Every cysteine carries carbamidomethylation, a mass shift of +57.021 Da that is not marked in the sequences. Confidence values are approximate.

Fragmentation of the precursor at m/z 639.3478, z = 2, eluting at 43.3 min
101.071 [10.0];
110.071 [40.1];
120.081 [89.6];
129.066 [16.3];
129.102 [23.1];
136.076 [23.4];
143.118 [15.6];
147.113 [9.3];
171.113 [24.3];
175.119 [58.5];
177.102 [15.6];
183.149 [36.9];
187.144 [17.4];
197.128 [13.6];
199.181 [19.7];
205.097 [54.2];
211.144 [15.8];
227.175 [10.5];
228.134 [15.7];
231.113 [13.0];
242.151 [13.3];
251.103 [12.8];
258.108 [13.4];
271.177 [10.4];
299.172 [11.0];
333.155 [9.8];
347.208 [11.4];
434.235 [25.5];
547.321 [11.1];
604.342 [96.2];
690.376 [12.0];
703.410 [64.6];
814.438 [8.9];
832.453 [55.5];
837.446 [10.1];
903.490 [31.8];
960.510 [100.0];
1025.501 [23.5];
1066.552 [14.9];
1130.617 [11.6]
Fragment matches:
175.12: y1
347.21: y3
434.24: y4
547.32: y5
604.34: y6
703.41: y7
832.45: y8
903.49: y9
960.51: y10
1130.62: y12
205.10: b2
814.44: y8-H2O
177.10: a2
101.07: int GA-CO
129.07: int GA
143.12: int GL-CO
171.11: int GL
228.13: int GLG
242.15: int LGA
258.11: int GAE
299.17: int GLGA
120.08: Imm-F
Assignment: FGLGAEVGISTAR, 99%
PTMs: none
Elemental formula: C56H92N16O18
Calculated mass: 1276.6776 Da
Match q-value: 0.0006
Precursor neutral mass: 1276.681 Da

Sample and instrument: Cleavage enzyme: trypsin. Peptides were fragmented with HCD and the spectra were recorded on Q Exactive Plus.